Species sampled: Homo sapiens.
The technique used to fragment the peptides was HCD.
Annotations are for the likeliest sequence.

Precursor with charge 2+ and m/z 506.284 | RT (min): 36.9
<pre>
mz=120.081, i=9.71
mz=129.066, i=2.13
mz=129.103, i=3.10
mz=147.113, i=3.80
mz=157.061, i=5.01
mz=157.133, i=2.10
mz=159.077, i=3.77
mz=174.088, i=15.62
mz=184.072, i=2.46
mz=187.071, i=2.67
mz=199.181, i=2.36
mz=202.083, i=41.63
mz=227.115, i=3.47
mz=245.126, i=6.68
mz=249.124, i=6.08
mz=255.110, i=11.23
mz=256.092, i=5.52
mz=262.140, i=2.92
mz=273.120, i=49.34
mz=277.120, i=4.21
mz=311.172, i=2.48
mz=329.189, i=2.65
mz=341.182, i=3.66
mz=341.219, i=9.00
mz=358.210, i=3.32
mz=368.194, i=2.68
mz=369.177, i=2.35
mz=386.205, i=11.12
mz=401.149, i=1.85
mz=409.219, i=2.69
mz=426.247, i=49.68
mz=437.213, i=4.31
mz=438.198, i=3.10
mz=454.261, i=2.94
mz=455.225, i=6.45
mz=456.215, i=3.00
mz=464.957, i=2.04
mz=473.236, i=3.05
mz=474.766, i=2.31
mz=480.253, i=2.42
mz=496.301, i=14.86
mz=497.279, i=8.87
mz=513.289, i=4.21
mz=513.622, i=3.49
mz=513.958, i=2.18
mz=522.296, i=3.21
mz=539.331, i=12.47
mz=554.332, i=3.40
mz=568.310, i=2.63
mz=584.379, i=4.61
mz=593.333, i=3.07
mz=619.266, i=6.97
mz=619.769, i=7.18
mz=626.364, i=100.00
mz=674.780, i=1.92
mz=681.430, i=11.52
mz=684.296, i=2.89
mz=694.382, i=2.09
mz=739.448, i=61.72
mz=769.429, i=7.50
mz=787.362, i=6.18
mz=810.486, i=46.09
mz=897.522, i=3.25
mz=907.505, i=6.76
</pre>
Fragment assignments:
- y_4, 426.247
- y_5, 539.331
- y_6, 626.364
- y_7, 739.448
- y_8, 810.486
- y_9, 897.522
- b_2, 202.083
- b_3, 273.120
- b_4, 386.205
- b_5, 473.236
- y_4-NH3, 409.219
- b_2-H2O, 184.072
- b_3-H2O, 255.110
- b_3-NH3, 256.092
- b_4-H2O, 368.194
- b_4-NH3, 369.177
- b_5-H2O, 455.225
- b_6-H2O, 568.310
- a_2, 174.088
- a_3, 245.126
- a_4, 358.210
- prec-H2O++, 497.279
- int. SA, 159.077
Best match: NSAISLPGPR
P(correct): 0.99
PTMs: none
Molecular formula: C43H74N14O14
Calculated mass: 1010.5509 Da
Intensity explained: 72%
Cleavages seen: 6 of 9
Species: Homo sapiens
Measured neutral mass: 1010.553 Da
Order not fixed by the main ion series: P7-R10